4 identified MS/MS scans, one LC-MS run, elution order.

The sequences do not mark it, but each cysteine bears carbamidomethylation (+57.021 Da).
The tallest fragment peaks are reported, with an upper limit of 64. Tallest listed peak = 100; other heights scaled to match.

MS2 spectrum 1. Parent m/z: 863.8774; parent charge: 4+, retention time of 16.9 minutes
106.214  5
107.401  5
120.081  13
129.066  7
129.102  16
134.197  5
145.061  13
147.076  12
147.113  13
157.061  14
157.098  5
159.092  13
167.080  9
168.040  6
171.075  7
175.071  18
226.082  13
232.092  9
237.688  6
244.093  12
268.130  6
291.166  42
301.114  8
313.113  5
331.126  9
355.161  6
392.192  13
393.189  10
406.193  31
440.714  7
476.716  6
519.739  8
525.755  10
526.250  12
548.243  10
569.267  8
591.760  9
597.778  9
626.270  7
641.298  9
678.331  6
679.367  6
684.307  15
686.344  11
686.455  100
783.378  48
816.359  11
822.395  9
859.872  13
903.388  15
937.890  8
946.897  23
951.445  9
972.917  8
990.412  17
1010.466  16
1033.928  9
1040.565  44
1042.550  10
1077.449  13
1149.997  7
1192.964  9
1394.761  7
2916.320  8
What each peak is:
| m/z | ion |
|---|---|
| 129.102 | y1-H2O |
| 145.061 | int SG |
| 147.076 | int SS-CO |
| 147.113 | y1 |
| 157.061 | int SS-H2O |
| 159.092 | Imm-W |
| 175.071 | int SS |
| 232.092 | int SGS |
| 291.166 | y3 |
| 392.192 | b7(2+) |
| 393.189 | int PGTH |
| 406.193 | y4 |
| 440.714 | b8(2+) |
| 525.755 | b10-H2O(2+) |
| 526.250 | b10-NH3(2+) |
| 569.267 | b11-H2O(2+) |
| 597.778 | b12-H2O(2+) |
| 641.298 | b13-H2O(2+) |
| 678.331 | y7 |
| 684.307 | int PGTHYQ |
| 783.378 | b7 |
| 816.359 | y17(2+) |
| 822.395 | y9 |
| 859.872 | y18(2+) |
| 903.388 | y19(2+) |
| 937.890 | y20-H2O(2+) |
| 946.897 | y20(2+) |
| 990.412 | y21(2+) |
| 1010.466 | y11 |
| 1033.928 | y22(2+) |
| 1077.449 | y23(2+) |
First choice: VPGTHYQPSTSGSSSSSSSSSSSSWSTGSGSKDGSK
Probability correct: 90%
Calculated mass: 3451.4884 Da
Bond coverage: 15 of 35
Protein match: Fibrinogen alpha chain (LOC106578169, A0A1S3N9Y0)
Position in protein: 274-309
Order not fixed by the main ion series: V1-Q7, S9-S13, S20-W25, S26-T27, G28-S29, G30-K32, G34-S35

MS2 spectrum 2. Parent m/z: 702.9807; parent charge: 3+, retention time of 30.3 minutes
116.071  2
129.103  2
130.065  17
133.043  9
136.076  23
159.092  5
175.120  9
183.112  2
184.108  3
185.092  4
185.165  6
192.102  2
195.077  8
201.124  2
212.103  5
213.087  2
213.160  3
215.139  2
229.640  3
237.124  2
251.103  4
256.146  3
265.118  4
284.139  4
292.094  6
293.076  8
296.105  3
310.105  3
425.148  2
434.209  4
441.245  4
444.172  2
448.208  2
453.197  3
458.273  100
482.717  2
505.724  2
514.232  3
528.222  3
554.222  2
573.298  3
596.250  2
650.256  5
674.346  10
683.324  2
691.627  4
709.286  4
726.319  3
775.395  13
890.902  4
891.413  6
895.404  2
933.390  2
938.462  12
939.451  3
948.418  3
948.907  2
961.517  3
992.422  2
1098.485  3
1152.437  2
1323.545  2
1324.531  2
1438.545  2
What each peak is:
| m/z | ion |
|---|---|
| 133.043 | Imm-C(cam) |
| 136.076 | Imm-Y |
| 159.092 | Imm-W |
| 175.120 | y1 |
| 184.108 | a2 |
| 185.092 | int PS |
| 195.077 | b2-NH3 |
| 212.103 | b2 |
| 213.087 | int PD |
| 229.640 | y4(2+) |
| 237.124 | int YT-CO |
| 256.146 | int PW-CO |
| 265.118 | int YT |
| 284.139 | int PW |
| 310.105 | b3-NH3 |
| 425.148 | int CYT |
| 441.245 | y4-NH3 |
| 444.172 | int PWC |
| 458.273 | y4 |
| 573.298 | y5 |
| 674.346 | y6 |
| 709.286 | b7-NH3 |
| 726.319 | b7 |
| 775.395 | y7 |
| 890.902 | y15(2+) |
| 938.462 | y8 |
| 948.418 | y16(2+) |
| 992.422 | b9-NH3 |
| 1098.485 | y9 |
| 1152.437 | b10-NH3 |
First choice: NPDGDRAPWCYTTDPSVR
Probability correct: 99%
Calculated mass: 2105.9225 Da
Bond coverage: 10 of 17
Order not fixed by the main ion series: N1-P2, G4-A7, P8-W9, P15-V17

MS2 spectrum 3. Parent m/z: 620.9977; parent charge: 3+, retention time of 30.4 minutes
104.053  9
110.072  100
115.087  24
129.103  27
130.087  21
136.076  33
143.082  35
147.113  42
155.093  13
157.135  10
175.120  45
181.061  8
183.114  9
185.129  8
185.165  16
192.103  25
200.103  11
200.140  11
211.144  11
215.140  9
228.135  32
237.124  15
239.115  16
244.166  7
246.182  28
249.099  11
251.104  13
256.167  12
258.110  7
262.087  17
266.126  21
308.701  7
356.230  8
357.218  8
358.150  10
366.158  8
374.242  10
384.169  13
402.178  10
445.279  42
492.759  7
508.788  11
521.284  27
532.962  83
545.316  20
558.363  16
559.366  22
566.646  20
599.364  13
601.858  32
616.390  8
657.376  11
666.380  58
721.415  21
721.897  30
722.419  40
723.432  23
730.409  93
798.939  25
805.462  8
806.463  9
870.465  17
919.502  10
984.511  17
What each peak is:
| m/z | ion |
|---|---|
| 104.053 | Imm-M |
| 110.072 | Imm-H |
| 136.076 | Imm-Y |
| 175.120 | y1 |
| 237.124 | a2 |
| 308.701 | y5(2+) |
| 384.169 | b3-H2O |
| 402.178 | b3 |
| 532.962 | y14(3+) |
| 545.316 | y10(2+) |
| 566.646 | y15(3+) |
| 599.364 | y5-NH3 |
| 601.858 | y11(2+) |
| 616.390 | y5 |
| 657.376 | y12-H2O(2+) |
| 666.380 | y12(2+) |
| 721.897 | y13-NH3(2+) |
| 730.409 | y13(2+) |
| 798.939 | y14(2+) |
First choice: YTHQEIAMATVTALRR
Probability correct: 90%
Calculated mass: 1859.9676 Da
Bond coverage: 8 of 15
Protein match: Fructose-bisphosphate aldolase A (B5DGM7)
Position in protein: 244-259
Order not fixed by the main ion series: A7-V11, T12-R15

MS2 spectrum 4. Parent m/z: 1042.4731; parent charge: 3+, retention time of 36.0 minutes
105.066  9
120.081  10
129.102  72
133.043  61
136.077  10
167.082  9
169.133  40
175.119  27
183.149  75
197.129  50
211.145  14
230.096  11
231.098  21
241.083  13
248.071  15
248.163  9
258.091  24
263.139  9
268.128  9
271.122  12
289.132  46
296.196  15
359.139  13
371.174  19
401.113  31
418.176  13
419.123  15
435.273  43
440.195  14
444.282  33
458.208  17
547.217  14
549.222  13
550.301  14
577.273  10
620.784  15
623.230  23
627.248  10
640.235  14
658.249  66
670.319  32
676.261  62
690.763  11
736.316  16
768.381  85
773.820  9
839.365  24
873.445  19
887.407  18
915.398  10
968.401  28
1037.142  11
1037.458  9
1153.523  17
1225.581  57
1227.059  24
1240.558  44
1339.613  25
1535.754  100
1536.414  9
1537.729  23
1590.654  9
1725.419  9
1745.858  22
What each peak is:
| m/z | ion |
|---|---|
| 120.081 | Imm-F |
| 133.043 | Imm-C(cam) |
| 169.133 | int PV-CO |
| 175.119 | y1 |
| 183.149 | int PI-CO |
| 197.129 | int PV |
| 211.145 | int PI |
| 230.096 | int PC-CO |
| 231.098 | a2 |
| 241.083 | b2-H2O |
| 248.071 | int SC |
| 258.091 | int PC |
| 289.132 | int CK |
| 296.196 | int PVV |
| 359.139 | int PCT |
| 371.174 | int CPI |
| 401.113 | b3-H2O |
| 418.176 | int ECK |
| 419.123 | b3 |
| 435.273 | y3 |
| 458.208 | int PCTV |
| 547.217 | b4 |
| 550.301 | y4 |
| 577.273 | y9(2+) |
| 620.784 | y10(2+) |
| 658.249 | b5-H2O |
| 670.319 | y11(2+) |
| 676.261 | b5 |
| 690.763 | b11(2+) |
| 768.381 | y13(2+) |
| 839.365 | y6 |
| 873.445 | y15(2+) |
| 968.401 | y7 |
| 1153.523 | y9 |
| 1225.581 | y21(2+) |
| 1240.558 | y10 |
| 1339.613 | y11 |
| 1535.754 | y13 |
| 1590.654 | b13 |
| 1745.858 | y15 |
First choice: EECKEPCTVSCPIPVVSGKECEDIFR
Probability correct: 99%
Calculated mass: 3124.3974 Da
Bond coverage: 13 of 25
Protein match: Fibrinogen beta chain (LOC106578170, A0A1S3NAJ7)
Position in protein: 217-242
Order not fixed by the main ion series: E1-C3, P6-C11, P12-I13, P14-V15, G18-K19, C21-E22, I24-F25

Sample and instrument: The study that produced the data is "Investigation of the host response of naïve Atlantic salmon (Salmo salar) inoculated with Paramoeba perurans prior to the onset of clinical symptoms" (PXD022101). This one is from Salmo salar. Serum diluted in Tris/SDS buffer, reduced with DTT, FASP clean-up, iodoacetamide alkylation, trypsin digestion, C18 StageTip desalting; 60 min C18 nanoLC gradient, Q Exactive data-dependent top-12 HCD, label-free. Sample details: material: blood serum. Protein digestion was performed with trypsin. The mass spectrometer used was Q Exactive, with HCD as the fragmentation method.